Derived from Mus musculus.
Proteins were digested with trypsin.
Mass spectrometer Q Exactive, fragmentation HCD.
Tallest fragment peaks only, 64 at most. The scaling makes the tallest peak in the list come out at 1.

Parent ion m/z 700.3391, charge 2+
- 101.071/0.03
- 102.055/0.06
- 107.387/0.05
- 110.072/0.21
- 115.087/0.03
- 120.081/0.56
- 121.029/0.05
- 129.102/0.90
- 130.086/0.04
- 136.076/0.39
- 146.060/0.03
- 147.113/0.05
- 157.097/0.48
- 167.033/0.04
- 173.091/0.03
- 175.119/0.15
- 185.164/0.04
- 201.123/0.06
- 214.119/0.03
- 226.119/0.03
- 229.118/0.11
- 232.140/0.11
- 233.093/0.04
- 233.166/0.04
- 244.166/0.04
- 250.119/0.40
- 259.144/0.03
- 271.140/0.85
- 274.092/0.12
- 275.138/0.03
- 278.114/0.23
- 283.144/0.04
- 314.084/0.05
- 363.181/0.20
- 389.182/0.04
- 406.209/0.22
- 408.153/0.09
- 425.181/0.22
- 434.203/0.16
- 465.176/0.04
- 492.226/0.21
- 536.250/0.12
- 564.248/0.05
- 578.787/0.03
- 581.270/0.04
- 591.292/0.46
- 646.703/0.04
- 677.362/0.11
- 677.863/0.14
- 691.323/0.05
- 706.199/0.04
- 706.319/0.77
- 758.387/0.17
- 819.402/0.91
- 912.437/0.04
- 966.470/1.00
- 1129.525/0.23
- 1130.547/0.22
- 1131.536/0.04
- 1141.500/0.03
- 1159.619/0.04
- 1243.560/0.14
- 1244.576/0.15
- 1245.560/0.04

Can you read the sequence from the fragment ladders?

Precursor at m/z 700.3391 and 2+, hence neutral mass 1398.664 Da.

Here is the y series, read from the C-terminus and starting from water plus a proton (19.018):
y1 175.119: +156.101 = R
y2 232.140: +57.021 = G
y3 363.181: +131.041 = M
y4 492.226: +129.045 = E
y5 591.292: +99.066 = V
y6 706.319: +115.027 = D
y7 819.402: +113.083 = L/I
y8 966.470: +147.068 = F
y9 1129.525: +163.055 = Y
The last y ion falls 270.15 short of MH+, which corresponds to possibly N + R

b ions, from the N-terminus, starting at a proton (1.007):
b? 157.097: +156.090 = possibly R, or G + V
b? 271.140: +114.043 = N
b? 434.203: +163.063 = Y
b? 581.270: +147.067 = F

Putting the steps together: [156.090 Da]NYFLDVEMGR. This is not a full sequence. L is written for L/I.

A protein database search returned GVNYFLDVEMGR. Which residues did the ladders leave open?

GV accounts for the 156.090 gap (calc. 156.090).
The whole peptide comes to 1398.660 Da, against 1398.664 measured.

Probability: 99%
Assigned peaks: 102.06 E immonium, 120.08 F immonium, 129.10 a2, 136.08 Y immonium, 157.10 b2, 175.12 y1, 201.12 internal-LD-CO, 214.12 internal-VN, 229.12 internal-LD, 232.14 y2, 250.12 internal-NY-CO, 271.14 b3, 278.11 internal-NY, 363.18 y3, 406.21 a4, 425.18 internal-NYF, 434.20 b4, 492.23 y4, 564.25 b5-NH3, 581.27 b5, 591.29 y5, 706.32 y6, 819.40 y7, 966.47 y8, 1129.53 y9